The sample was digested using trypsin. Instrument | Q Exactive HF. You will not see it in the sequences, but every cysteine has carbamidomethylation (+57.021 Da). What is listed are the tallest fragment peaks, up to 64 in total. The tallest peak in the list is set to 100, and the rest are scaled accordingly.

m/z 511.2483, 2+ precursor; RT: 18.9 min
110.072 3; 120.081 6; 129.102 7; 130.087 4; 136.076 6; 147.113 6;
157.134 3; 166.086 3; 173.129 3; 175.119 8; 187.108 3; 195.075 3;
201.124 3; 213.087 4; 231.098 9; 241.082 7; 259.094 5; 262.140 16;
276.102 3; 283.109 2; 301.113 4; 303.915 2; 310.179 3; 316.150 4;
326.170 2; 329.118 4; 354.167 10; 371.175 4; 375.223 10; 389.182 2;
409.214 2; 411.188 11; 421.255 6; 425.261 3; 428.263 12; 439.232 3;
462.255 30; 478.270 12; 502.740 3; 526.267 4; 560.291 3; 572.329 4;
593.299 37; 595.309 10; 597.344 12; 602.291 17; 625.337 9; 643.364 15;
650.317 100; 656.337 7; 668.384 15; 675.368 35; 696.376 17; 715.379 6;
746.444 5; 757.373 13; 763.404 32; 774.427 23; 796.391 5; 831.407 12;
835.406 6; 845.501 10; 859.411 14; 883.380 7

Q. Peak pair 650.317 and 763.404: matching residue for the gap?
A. The two peaks differ by 113.087; this matches leucine or isoleucine (L/I), residue mass 113.084.

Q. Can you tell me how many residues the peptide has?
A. Length: 9 residues.

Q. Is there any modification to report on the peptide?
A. No modifications to list.

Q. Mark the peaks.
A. y6 = 650.317 | y5 = 593.299 | y7 = 763.404 | y4 = 462.255 | y2 = 262.140 | b4-H2O = 411.188 | y3 = 375.223 | b3-H2O = 354.167 | a2 = 231.098 | b2-H2O = 241.082 | y1-H2O = 129.102 | y1 = 147.113 | b2 = 259.094 | int SLD = 316.150 | y1-NH3 = 130.087 | int GMS = 276.102 | prec-NH3(2+) = 502.740 | int SL = 201.124 | int SL-CO = 173.129

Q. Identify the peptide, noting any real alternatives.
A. EELGMSLDK
Probability: 0.99
Looks chimeric with: ERAELGASIYYTR (3+), giving y1 = 175.119 | y3 = 439.232 | y4 = 602.291 | b6 = 656.337 | y5 = 715.379